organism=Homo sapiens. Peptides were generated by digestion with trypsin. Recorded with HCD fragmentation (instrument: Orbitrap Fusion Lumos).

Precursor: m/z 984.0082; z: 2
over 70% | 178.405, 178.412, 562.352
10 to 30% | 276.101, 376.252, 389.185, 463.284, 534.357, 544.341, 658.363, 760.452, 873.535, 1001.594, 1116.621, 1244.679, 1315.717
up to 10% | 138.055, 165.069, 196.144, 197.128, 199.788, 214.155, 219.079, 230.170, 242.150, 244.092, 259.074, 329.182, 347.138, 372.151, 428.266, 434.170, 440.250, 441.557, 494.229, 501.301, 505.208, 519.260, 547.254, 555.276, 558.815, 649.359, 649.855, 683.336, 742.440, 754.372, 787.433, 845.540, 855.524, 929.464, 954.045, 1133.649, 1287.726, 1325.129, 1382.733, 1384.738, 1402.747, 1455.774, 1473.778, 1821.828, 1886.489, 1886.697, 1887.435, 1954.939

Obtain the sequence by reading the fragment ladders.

Precursor: m/z 984.0082; charge: 2+; neutral mass: 1966.002 Da.

b ladder (N-terminus first), start = proton (1.007):
b1 376.252: +375.245 = A with the terminal +304.21
b2 463.284: +87.032 = S
b3 562.352: +99.068 = V
b5 760.452: +198.100 = possibly P + T
b6 873.535: +113.083 = L/I
b7 1001.594: +128.059 = Q
b8 1116.621: +115.027 = D
b9 1244.679: +128.058 = Q
b10 1315.717: +71.038 = A
b11 1402.747: +87.030 = S
b12 1473.778: +71.031 = A
From the end of the b ladder to the whole peptide (MH+, less water): 475.22 = a gap, not read here

Result: [+304.2071]-ASV<gap 198.100>LQDQASA<gap 475.22>, incomplete where a mass is shown. I and L are not distinguished.

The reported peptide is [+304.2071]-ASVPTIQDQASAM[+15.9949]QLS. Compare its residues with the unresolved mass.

198.100 Da is PT, whose residues add up to 198.100.
475.22 Da is M[+15.9949]QLS, whose residues add up to 475.210.
Calculated mass 1966.000 Da; observed 1966.002 Da.

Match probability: 99%
Labelled peaks: 197.128 internal-VP | 214.155 internal-IQ-CO | 219.079 internal-AM[+15.9949] | 242.150 internal-IQ | 244.092 internal-QD | 276.101 internal-M[+15.9949]Q | 329.182 y3-H2O | 347.138 internal-AM[+15.9949]Q | 372.151 internal-QDQ | 376.252 b1 | 389.185 internal-M[+15.9949]QL | 434.170 internal-SAM[+15.9949]Q | 440.250 internal-PTIQ | 463.284 b2 | 494.229 y4 | 534.357 a3 | 544.341 b3-H2O | 547.254 y5-H2O | 555.276 internal-PTIQD | 562.352 b3 | 683.336 internal-PTIQDQ | 742.440 b5-H2O | 760.452 b5 | 845.540 a6 | 855.524 b6-H2O | 873.535 b6 | 1001.594 b7 | 1116.621 b8 | 1244.679 b9 | 1287.726 a10 | 1315.717 b10 | 1384.738 b11-H2O | 1402.747 b11 | 1455.774 b12-H2O | 1473.778 b12